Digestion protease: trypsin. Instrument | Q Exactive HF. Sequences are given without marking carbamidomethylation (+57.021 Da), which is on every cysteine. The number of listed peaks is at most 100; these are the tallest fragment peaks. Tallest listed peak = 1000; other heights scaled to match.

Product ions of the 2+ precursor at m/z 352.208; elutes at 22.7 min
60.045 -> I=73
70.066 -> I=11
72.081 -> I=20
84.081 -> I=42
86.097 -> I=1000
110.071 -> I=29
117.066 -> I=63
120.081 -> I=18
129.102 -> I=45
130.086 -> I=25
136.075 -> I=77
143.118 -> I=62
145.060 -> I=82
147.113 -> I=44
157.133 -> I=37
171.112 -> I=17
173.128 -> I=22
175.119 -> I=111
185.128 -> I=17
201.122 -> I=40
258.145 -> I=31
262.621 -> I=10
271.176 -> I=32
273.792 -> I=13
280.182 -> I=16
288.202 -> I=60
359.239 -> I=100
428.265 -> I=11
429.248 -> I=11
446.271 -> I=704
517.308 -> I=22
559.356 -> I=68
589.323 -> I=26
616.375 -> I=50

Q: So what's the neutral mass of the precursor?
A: 702.401 Da [(m/z − 1.00728) × 2].

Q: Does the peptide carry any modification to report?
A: Modifications to report: none.

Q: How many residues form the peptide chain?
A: 7 residues long.

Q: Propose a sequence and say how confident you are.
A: {"SGISAIR": "high"}

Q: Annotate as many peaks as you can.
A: a1 = 60.05; imm L/I = 86.10; a2 = 117.07; internal GI-CO = 143.12; b2 = 145.06; internal AI-CO = 157.13; internal GI = 171.11; internal IS-CO = 173.13; y1 = 175.12; internal AI = 185.13; internal IS = 201.12; b3 = 258.15; y2-NH3 = 271.18; y5^2 = 280.18; y2 = 288.20; y3 = 359.24; y4-H2O = 428.27; y4-NH3 = 429.25; y4 = 446.27; y5 = 559.36; y6 = 616.38

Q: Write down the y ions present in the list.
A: y1, y2, y3, y4, y5 and y6.